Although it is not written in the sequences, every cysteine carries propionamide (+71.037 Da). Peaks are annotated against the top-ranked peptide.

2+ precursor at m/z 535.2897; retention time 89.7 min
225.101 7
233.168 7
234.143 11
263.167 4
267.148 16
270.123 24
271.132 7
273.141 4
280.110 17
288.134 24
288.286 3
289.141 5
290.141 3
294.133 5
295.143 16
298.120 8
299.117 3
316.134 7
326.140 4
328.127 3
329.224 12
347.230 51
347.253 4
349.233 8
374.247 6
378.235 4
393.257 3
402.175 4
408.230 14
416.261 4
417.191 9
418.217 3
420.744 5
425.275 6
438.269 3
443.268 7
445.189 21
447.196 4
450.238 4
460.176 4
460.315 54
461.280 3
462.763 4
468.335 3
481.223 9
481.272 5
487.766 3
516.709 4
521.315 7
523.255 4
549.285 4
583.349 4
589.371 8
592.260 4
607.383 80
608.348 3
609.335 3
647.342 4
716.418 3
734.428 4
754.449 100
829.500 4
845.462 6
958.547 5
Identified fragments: 234.143 (y2) | 267.148 (internal FF-CO) | 288.134 (a2) | 295.143 (internal FF) | 298.120 (b2-H2O) | 316.134 (b2) | 329.224 (y3-H2O) | 347.230 (y3) | 374.247 (internal FLL) | 408.230 (internal FFL) | 445.189 (b3-H2O) | 460.315 (y4) | 461.280 (internal FLLS) | 481.223 (internal WFF) | 521.315 (internal FFLL) | 589.371 (y5-H2O) | 592.260 (b4-H2O) | 607.383 (y5) | 754.449 (y6)
Peptide: EWFFLLSK (prob. 50%); alternatively EWFFLISK (prob. 50%)
These differ only by I and L, which have the same mass.
Measured neutral mass: 1068.565 Da

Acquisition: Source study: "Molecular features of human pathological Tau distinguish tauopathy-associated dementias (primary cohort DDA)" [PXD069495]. organism=Homo sapiens. Experimental condition: material: cerebral cortex; clinical group: chronic traumatic encephalopathy; extract: sarkosyl-insoluble fraction. The proteins were cleaved with trypsin. Mass spectrometer: timsTOF Pro.